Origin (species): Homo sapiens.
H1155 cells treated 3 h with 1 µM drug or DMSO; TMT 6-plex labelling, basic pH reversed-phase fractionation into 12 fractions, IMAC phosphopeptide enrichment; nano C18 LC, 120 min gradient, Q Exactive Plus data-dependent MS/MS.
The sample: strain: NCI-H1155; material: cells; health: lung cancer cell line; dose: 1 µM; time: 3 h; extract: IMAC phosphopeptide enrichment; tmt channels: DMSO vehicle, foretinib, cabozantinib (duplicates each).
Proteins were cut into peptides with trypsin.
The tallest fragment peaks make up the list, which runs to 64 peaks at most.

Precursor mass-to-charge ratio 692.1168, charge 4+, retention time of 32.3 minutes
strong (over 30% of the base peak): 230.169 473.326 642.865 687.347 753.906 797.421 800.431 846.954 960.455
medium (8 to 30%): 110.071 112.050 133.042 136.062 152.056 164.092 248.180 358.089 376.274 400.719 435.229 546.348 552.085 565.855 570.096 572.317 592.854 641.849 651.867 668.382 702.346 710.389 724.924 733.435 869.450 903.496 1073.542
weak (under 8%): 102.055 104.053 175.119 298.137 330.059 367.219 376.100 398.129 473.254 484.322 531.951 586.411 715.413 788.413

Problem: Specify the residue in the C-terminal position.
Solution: K = lysine.

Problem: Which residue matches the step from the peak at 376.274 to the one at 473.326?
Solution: The gap is 97.052, which matches proline (P), residue mass 97.053.

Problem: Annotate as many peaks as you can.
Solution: 102.055 = Imm-E; 110.071 = Imm-H; 133.042 = Imm-C(cam); 230.169 = cleaved tag; 376.274 = y1; 473.254 = b2; 473.326 = y2; 484.322 = y4^2+; 531.951 = y9^3+; 565.855 = y5^2+; 572.317 = b3; 687.347 = b4; 710.389 = y7^2+; 753.906 = y8^2+; 788.413 = y9-H2O^2+; 797.421 = y9^2+; 800.431 = b5; 846.954 = y10^2+; 903.496 = y11^2+; 960.455 = b6; 1073.542 = b7

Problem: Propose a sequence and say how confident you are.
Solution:
  (+229.16)-QDVDLC(+57.02)LVSSC(+57.02)EYK(+229.16)HPK(+229.16) - 99%

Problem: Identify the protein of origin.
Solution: Microtubule-associated protein 1B (MAP1B, P46821), residues 2078 to 2094.

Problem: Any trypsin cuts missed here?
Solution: 1 missed, following K14.